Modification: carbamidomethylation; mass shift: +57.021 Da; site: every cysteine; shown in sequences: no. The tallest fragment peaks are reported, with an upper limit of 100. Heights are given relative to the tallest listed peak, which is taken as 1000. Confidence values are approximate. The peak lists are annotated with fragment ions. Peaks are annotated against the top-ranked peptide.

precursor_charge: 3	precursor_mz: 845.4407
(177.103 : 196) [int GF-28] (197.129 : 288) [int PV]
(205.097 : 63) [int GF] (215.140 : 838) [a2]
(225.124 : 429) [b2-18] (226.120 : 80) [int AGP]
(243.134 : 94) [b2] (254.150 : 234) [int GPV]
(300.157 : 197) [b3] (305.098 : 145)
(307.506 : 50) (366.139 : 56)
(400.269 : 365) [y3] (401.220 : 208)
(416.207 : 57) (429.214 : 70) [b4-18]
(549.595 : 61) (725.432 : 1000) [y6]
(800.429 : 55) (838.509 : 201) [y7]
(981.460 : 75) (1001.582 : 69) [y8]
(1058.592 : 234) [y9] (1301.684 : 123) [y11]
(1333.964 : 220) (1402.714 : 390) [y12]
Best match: ELGFAGPVTM(ox)ITNEGYLPIDRPK
Est. probability: 90%
Runners-up: none close
Modified residues: oxidation on M10
Molecular formula: C114H180N28O35S
Precursor mass error: +4.6 ppm
Explained intensity: 84%
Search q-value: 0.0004
From protein: Rieske domain-containing protein (SMACR_09295, A0A8S9A1D5)
Location: 206-228
Order not shown by the fragments: E1-L2, F4-I11, N13-E14, P18-D20, R21-K23

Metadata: In terms of species, the sample is from Sordaria macrospora. Conditions of this sample: genotype: wild type; medium: SWG medium. Digestion: trypsin. The instrument was Q Exactive HF, and the fragmentation method was HCD.